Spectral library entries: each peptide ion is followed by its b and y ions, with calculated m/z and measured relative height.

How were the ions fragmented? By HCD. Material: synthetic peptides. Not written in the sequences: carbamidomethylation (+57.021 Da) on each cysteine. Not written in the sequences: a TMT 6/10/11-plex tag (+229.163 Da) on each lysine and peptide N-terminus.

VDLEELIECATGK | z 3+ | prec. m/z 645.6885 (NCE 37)
267.676 2 y3++
329.239 4 b1
376.276 19 y1
383.210 2 y5++
433.297 55 y2
444.266 10 b2
534.345 58 y3
557.350 10 b3
605.382 31 y4
686.392 22 b4
765.413 23 y5
815.435 100 b5
894.455 16 y6
928.519 78 b6
1007.539 3 y7
1041.603 16 b7
1170.646 11 b8

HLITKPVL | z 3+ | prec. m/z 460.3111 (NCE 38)
132.102 3 y1
184.118 5 b1++
231.170 14 y2
240.660 7 b2++
297.202 4 b3++
328.223 16 y3
343.244 1 y4++
347.726 5 b4++
367.229 100 b1
480.313 83 b2
526.355 84 b5++
574.881 2 b6++
593.397 16 b3
624.416 2 b7++
685.481 14 y4
694.445 9 b4
786.529 9 y5

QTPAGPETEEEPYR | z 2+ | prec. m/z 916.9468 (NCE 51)
175.119 75 y1
338.182 7 y2
358.229 100 b1
435.235 48 y3
459.276 35 b2
556.329 2 b3
564.278 8 y4
627.366 13 b4
684.388 22 b5
693.320 6 y5
822.363 2 y6
910.483 2 b7
923.411 3 y7

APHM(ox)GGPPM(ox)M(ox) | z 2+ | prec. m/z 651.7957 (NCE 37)
166.053 6 y1
301.207 27 b1
313.089 4 y2
370.192 11 b5++
398.260 6 b2
398.702 100 b6++
410.141 18 y3
447.229 30 b7++
495.755 4 b8++
507.194 31 y4
535.319 45 b3
564.216 5 y5
569.273 7 b9++
621.237 2 y6
682.354 9 b4
739.376 8 b5
796.397 39 b6
893.450 3 b7

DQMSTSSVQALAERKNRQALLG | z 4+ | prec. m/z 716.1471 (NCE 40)
189.123 6 y2
302.207 1 y3
345.197 68 b1
473.256 100 b2
599.693 2 y14+++
604.296 45 b3
632.716 2 y15+++
642.907 7 y9++
657.404 4 y6
661.727 4 y16+++
691.328 23 b4
707.428 4 y10++
724.420 2 y18+++
742.947 4 y11++
753.431 3 y19+++
771.447 4 y7
792.376 9 b5
799.489 5 y12++
835.007 16 y13++
879.408 8 b6
899.036 17 y14++
966.440 8 b7
992.087 8 y16++
1035.603 10 y17++
1129.643 5 y19++